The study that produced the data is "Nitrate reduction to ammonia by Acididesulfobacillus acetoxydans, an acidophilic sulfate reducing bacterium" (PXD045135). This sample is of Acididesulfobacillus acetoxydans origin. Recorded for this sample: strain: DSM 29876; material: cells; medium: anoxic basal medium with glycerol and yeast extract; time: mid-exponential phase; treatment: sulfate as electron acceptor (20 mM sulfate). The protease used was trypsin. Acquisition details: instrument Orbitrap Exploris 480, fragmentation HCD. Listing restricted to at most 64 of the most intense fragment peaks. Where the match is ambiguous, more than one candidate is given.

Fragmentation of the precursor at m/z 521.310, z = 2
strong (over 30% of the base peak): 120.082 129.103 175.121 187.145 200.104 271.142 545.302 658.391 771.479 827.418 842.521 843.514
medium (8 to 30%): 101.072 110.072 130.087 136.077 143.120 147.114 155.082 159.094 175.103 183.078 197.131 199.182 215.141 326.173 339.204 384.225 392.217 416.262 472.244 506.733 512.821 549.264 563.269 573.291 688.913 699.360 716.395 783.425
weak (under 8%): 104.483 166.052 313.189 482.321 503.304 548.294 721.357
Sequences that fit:
#1 AQAILEGALR (99%)
Modified residues: none; Formula: C45H80N14O14; Monoisotopic mass: 1040.5978 Da; Intensity explained: 43%; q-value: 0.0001; Protein's organism: Acididesulfobacillus acetoxydans; Measured neutral mass: 1040.605 Da; Residues whose order the peaks leave open: A1-Q2, G7-L9
Ions assigned: y(8) 842.521, y(6) 658.391, b(2) 200.104, b(3) 271.142, y(7) 771.479, y(5) 545.302, y(1) 175.121, b(2)-NH3 183.078, y(4) 416.262, Q immonium 101.072, b(4) 384.225, internal-QAI 313.189